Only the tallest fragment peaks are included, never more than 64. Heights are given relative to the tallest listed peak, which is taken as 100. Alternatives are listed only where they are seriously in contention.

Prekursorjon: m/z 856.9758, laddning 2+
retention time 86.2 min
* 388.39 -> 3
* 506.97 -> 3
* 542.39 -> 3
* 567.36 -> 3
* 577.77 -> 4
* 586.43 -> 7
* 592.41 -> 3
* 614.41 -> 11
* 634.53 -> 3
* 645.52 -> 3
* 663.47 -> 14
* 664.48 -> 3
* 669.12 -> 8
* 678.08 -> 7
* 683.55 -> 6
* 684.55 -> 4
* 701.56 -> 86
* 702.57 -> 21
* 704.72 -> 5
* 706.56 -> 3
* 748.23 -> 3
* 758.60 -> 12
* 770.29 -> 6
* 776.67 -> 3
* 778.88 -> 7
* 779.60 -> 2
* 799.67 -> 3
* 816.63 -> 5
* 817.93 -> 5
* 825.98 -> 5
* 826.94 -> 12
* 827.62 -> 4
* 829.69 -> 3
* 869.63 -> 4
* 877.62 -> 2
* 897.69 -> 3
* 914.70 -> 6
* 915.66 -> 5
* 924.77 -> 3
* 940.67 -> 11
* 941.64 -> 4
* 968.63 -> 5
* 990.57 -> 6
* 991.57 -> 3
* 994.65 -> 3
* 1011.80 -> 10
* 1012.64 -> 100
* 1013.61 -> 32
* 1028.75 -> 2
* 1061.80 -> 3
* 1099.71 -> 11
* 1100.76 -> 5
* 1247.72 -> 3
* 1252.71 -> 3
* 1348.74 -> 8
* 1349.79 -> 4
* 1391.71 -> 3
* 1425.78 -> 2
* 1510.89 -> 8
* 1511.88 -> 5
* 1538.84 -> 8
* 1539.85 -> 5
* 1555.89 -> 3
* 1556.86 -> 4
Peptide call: [+304.2054]-TGEAIVDAALSALR with a sodium ion in place of a proton (+21.982 Da) (unlocalised) (high)
Annotation:
b7	1012.64
y7	701.56
b7 13C	1013.61
y7 13C	702.57
y11	1099.71
b3	614.41
y10-NH3	1011.80
a13	1510.89
b13	1538.84
a3	586.43
y7-H2O	683.55
y11 13C	1100.76
y8	816.63
b13 13C	1539.85
a6	869.63
y5-NH3	542.39
b7-H2O	994.65
y10	1028.75
b12	1425.78

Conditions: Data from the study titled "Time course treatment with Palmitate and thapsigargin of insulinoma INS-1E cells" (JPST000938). The sample was taken from Rattus rattus. The sample: material: INS-1E insulinoma cells; strain: INS-1E. The enzyme used for digestion was trypsin. How were the spectra acquired? On LTQ Orbitrap Velos, using CID. Fragment masses are of low resolution, good to about 0.5 m/z.